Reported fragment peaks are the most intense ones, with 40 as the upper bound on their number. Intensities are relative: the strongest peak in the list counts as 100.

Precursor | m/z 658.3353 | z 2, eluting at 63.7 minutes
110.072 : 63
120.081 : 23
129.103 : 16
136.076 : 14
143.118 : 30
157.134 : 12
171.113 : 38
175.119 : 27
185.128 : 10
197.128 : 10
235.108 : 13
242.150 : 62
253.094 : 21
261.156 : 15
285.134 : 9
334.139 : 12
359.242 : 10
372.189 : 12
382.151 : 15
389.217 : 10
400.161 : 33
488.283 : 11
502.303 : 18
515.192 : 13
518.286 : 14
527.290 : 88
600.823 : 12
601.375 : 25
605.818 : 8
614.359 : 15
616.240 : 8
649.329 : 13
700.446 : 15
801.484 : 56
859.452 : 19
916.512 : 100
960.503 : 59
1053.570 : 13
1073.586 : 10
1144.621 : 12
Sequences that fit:
* DFHDTVLELAR: 99%
Elemental formula: C58H90N16O19 | Monoisotopic mass: 1314.6568 Da | Error: -0.6 ppm | Matched intensity: 63% | Bonds covered: 9 of 10 | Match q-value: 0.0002 | Order not shown by the fragments: L9-A10
Fragment ions: 916.512 is y8; 527.290 is y9++; 110.072 is immonium H; 801.484 is y7; 400.161 is b3; 175.119 is y1; 601.375 is y5; 120.081 is immonium F; 253.094 is HD internal; 382.151 is b3-H2O; 700.446 is y6; 518.286 is y9-H2O++; 1053.570 is y9; 515.192 is b4; 235.108 is a2; 649.329 is parent-H2O++; 600.823 is y10++; 157.134 is LA-CO internal; 488.283 is y4; 359.242 is y3; 185.128 is LA internal; 285.134 is FH internal; 616.240 is b5
Probable co-eluting peptide: GLAITDEILQNK, charge 2, m/z 657.87; its peaks: 171.113 is b2; 242.150 is b3; 261.156 is y2; 389.217 is y3; 502.303 is y4; 859.452 is y7; 960.503 is y8; 1073.586 is y9; 1144.621 is y10

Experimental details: The biological material was derived from Danio rerio. The sample: material: gastrointestinal tract. Proteins were cut into peptides with trypsin. Data were collected with HCD fragmentation on Q Exactive HF.